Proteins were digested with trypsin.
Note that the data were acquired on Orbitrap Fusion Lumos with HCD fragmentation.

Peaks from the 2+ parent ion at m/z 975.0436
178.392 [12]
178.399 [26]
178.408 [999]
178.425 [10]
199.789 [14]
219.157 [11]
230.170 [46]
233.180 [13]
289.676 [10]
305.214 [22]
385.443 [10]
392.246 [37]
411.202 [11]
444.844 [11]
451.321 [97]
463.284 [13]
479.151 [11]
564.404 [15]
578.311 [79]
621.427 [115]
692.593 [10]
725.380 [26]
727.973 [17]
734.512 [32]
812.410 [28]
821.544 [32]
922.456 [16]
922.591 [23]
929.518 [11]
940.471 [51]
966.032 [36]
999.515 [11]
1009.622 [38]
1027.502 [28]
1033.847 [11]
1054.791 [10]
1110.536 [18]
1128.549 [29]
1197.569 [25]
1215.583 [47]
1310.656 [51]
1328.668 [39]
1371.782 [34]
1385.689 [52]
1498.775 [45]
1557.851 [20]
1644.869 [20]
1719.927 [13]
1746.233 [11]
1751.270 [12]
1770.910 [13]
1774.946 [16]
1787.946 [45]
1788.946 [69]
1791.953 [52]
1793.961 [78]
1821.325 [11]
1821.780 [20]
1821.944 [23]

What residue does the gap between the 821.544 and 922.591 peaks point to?
Gap of 101.047 observed, consistent with residue mass 101.048 for threonine (T).

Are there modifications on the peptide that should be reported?
Yes (a TMTpro tag on the N-terminus and a TMTpro tag on K13).

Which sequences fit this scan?
[+304.2071]-SADFSQSTSIGIK[+304.2071]
ID confidence: high, 99%

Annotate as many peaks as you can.
cleaved tag	305.21
b1	392.25
y1	451.32
b2	463.28
y2	564.40
b3	578.31
y3	621.43
b4	725.38
y4	734.51
b5	812.41
y5	821.54
b6-H2O	922.46
y6	922.59
b6	940.47
p-H2O++	966.03
y7	1009.62
b7	1027.50
b8-H2O	1110.54
b8	1128.55
b9-H2O	1197.57
b9	1215.58
b10-H2O	1310.66
b10	1328.67
y10	1371.78
b11	1385.69
b12	1498.78
y12	1557.85

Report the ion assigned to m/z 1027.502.
Peak m/z 1027.502 -> b7: the first 7 residues (SADFSQS), charge 1+.